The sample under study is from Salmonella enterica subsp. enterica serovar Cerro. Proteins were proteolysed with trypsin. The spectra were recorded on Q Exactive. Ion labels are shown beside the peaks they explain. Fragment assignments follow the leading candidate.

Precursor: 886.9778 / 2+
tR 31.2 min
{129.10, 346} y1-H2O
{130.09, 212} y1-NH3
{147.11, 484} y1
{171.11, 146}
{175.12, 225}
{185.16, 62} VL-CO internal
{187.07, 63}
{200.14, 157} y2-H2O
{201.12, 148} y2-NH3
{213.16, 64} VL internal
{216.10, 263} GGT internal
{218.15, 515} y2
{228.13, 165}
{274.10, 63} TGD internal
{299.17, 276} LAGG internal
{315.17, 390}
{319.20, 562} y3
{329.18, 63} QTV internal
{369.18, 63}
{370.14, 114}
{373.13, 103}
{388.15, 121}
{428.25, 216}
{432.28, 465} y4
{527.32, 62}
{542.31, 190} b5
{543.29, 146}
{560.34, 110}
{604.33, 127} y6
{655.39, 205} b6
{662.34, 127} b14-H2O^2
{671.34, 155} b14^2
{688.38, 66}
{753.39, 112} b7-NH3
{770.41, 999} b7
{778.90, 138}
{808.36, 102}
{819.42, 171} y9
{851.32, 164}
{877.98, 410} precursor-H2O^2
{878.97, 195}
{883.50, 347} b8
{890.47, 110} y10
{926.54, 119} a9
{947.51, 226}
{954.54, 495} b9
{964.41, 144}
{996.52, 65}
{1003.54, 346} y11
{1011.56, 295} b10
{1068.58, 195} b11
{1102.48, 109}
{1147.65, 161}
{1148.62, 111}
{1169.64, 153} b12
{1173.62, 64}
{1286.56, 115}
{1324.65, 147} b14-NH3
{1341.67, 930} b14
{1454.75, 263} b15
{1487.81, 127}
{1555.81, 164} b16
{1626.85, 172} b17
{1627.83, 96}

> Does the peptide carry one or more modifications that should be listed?
None.

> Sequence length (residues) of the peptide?
18 amino acid residues.

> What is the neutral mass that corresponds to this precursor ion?
Neutral mass: 1771.941 Da; formula: (m/z − 1.00728) × 2.

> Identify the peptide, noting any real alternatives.
* RGQTVLDLAGGTGDLTAK [0.99]

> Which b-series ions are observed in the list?
b5, b6, b7, b8, b9, b10, b11, b12, b14, b15, b16 and b17.

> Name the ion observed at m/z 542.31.
The peak at m/z 542.31 is assigned to b5, which represents the first 5 residues (RGQTV), charge 1+.

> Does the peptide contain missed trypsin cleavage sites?
Missed sites: 1, after R1.

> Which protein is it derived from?
Ubiquinone/menaquinone biosynthesis C-methyltransferase UbiE (ubiE, P0A2K5, Salmonella typhimurium), residues 63 to 80 (other genes whose proteins hold it: 2).